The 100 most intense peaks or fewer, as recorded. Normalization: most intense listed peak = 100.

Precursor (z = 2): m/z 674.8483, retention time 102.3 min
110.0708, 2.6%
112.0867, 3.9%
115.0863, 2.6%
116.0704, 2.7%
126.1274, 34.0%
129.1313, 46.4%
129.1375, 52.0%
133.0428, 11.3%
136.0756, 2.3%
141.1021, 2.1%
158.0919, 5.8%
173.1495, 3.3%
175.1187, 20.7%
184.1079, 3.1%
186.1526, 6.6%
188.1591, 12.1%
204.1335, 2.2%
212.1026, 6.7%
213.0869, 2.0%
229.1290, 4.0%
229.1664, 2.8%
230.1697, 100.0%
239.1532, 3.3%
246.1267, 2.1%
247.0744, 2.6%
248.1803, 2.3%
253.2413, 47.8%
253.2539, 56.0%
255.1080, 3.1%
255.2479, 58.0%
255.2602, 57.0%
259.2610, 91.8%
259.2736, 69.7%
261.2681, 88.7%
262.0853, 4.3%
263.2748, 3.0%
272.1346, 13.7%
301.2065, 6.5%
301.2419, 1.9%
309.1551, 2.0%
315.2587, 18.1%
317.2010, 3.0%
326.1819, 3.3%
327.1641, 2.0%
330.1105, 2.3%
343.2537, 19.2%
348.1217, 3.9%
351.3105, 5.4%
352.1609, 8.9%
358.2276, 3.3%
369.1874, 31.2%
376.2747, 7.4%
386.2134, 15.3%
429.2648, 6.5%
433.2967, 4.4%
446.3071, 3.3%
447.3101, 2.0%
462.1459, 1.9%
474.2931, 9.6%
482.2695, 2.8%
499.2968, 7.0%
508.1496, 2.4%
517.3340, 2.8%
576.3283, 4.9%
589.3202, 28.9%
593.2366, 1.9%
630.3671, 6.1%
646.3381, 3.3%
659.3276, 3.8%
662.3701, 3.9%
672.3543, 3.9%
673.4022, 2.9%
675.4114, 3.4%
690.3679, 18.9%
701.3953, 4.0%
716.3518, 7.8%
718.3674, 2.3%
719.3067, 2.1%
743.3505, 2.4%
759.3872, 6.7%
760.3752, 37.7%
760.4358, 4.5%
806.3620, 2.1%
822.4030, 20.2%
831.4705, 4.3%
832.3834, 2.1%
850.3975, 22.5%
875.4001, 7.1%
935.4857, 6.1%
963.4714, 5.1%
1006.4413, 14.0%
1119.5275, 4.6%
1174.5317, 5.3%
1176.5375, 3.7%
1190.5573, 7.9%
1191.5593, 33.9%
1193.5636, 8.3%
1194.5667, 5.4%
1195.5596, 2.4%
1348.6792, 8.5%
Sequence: (tmt)-IMDTC(cam)LPNR
Confidence in the match: confident, 99%
Alternative assignments: none found
Monoisotopic mass: 1347.6842 Da; Precursor mass error: -1.6 ppm; Share of listed intensity explained: 43%; Bond coverage: 7 of 8; Protein match: Large ribosomal subunit protein uL3m (MGAL_10B013492, A0A8B6ETQ1); Species: Mytilus galloprovincialis; Measured neutral mass: 1347.682 Da
What each peak is:
mz,ion
230.1697,whole tag
129.1375,reporter ion
129.1313,reporter ion
760.3752,y6
126.1274,reporter ion
369.1874,y3-NH3
589.3202,b3
850.3975,b5
175.1187,y1
822.4030,a5
343.2537,b1
690.3679,b4
315.2587,a1
386.2134,y3
1006.4413,y8
272.1346,y2-NH3
133.0428,imm. C(cam)
474.2931,b2
1348.6792,parent
875.4001,y7
499.2968,y4
158.0919,y1-NH3
348.1217,int MDT
112.0867,imm. R-NH3
672.3543,b4-H2O
662.3701,a4
659.3276,y5
482.2695,y4-NH3
508.1496,int MDTC(cam)
743.3505,y6-NH3
330.1105,int MDT-H2O
832.3834,b5-H2O

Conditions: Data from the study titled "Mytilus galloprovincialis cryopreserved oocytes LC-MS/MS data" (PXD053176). organism=Mytilus galloprovincialis. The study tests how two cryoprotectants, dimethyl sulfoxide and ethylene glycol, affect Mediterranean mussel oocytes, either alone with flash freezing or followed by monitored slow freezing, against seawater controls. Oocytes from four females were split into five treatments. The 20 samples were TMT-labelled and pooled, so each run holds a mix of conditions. Experimental condition: material: oocytes; multiplexed conditions: seawater control, DMSO 1.5 M, ethylene glycol 1.5 M, each cryoprotectant with flash freezing or monitored slow freezing; fraction: 5. Cleavage enzyme: trypsin. Measured on LTQ Orbitrap Elite.